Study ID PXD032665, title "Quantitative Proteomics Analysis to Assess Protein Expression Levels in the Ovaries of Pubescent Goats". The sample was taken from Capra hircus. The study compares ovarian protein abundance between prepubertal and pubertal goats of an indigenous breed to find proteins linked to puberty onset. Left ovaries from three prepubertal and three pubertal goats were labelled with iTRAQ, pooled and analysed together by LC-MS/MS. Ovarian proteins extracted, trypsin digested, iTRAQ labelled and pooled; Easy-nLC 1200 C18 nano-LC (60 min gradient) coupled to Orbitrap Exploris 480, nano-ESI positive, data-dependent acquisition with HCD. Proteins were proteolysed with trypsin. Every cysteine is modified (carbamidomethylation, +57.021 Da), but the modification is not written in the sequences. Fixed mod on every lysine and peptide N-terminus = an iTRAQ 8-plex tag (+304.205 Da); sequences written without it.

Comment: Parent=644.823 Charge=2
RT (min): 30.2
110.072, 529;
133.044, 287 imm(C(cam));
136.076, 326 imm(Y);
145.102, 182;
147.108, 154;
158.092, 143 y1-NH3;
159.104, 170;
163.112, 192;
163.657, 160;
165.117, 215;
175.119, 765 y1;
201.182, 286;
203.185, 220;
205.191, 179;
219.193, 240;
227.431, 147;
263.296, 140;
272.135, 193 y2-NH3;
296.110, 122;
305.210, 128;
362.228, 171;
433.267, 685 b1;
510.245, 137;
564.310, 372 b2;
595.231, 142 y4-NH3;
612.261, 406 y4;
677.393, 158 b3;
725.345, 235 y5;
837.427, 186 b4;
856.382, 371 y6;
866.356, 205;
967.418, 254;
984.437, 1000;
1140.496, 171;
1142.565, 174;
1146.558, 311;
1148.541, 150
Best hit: QMLCYNR
Confidence: 0.98
Elemental formula: C47[13C]7H89N16[15N]O15S2; Calculated monoisotopic mass: 1287.6371 Da; Intensity explained: 43%; Precursor neutral mass: 1287.631 Da